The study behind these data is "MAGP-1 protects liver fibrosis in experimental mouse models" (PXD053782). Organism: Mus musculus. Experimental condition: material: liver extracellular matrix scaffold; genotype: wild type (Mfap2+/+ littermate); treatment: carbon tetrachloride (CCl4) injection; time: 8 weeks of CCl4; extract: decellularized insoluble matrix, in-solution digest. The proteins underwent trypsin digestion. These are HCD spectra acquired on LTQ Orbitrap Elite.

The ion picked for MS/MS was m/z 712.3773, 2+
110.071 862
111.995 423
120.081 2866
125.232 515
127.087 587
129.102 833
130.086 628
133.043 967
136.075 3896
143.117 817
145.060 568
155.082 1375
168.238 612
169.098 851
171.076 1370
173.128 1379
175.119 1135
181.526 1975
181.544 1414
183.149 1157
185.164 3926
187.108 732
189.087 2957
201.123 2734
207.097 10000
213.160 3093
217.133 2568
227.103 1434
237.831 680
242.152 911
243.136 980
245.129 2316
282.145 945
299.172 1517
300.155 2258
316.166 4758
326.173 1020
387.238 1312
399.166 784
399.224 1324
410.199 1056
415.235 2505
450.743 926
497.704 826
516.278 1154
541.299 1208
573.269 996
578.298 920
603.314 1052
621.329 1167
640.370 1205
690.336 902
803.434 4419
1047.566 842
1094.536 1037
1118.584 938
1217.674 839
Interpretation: VLEGLQYPFAVTS (0.99)
Modifications: none
Monoisotopic mass: 1422.7395 Da
Matched intensity: 66%
Organism: Mus musculus
Cleavage: one end was not made by the enzyme
Residues the ladder does not order: V1-L2, E3-G4, L5-Q6, P8-F9, T12-S13
Peak assignments:
F immonium 120.081
Y immonium 136.075
VT-CO internal 173.128
a(2) 185.164
y(2)-H2O 189.087
VT internal 201.123
y(2) 207.097
b(2) 213.160
PF-CO internal 217.133
LQ internal 242.152
LE internal 243.136
PF internal 245.129
LEG-H2O internal 282.145
GLQ internal 299.172
LEG internal 300.155
PFA internal 316.166
b(4) 399.224
PFAV internal 415.235
y(6)-H2O 603.314
y(6) 621.329
b(6) 640.370
b(7) 803.434
b(9) 1047.566
b(10) 1118.584
b(11) 1217.674